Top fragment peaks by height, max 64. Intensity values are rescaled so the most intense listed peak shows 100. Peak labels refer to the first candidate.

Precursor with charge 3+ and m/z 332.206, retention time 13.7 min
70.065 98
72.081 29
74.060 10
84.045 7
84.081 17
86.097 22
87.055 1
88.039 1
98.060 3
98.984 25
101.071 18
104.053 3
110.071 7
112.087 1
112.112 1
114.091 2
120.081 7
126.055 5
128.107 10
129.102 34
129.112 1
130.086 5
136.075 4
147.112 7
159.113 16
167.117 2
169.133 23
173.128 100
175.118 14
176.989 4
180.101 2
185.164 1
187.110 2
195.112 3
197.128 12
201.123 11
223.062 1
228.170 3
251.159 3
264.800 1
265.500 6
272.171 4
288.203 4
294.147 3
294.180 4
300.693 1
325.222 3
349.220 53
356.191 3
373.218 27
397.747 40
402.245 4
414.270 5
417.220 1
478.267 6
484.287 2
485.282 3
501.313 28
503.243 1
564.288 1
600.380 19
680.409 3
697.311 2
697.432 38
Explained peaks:
ion	m/z
a2	173.13
imm. P	70.07
y6(2+)	349.22
y7(2+)	397.75
y6	697.43
imm. V	72.08
y4	501.31
y3	373.22
int VP-CO	169.13
y5	600.38
imm. K-NH3	84.08
y1	175.12
int VP	197.13
b2	201.12
a1	74.06
y7(3+)	265.50
int VPP	294.18
y3-NH3	356.19
int PP	195.11
y4(2+)	251.16
y6-NH3	680.41
int VK	228.17
int PVK	325.22
y3(2+)	187.11
int PP-CO	167.12
y4-NH3	484.29
y5(2+)	300.69
imm. R	129.11
imm. R-NH3	112.09
Potential peptides:
1. TVPPVKPTR: very high
Formula: C45H79N13O12
Calculated mass: 993.5971 Da
Matched intensity: 72%
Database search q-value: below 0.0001
Source protein: Uncharacterized protein (MEDL_67602, A0A8S3VHP3)
Taxon: Mytilus edulis
Observed mass: 993.596 Da

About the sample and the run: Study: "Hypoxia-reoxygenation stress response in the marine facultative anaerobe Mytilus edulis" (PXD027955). The sample is from Mytilus edulis. Conditions of this sample: material: digestive gland mitochondria; extract: phosphoprotein enrichment; treatment: normoxic control. Digestion of the proteins employed trypsin. Spectra from Q Exactive.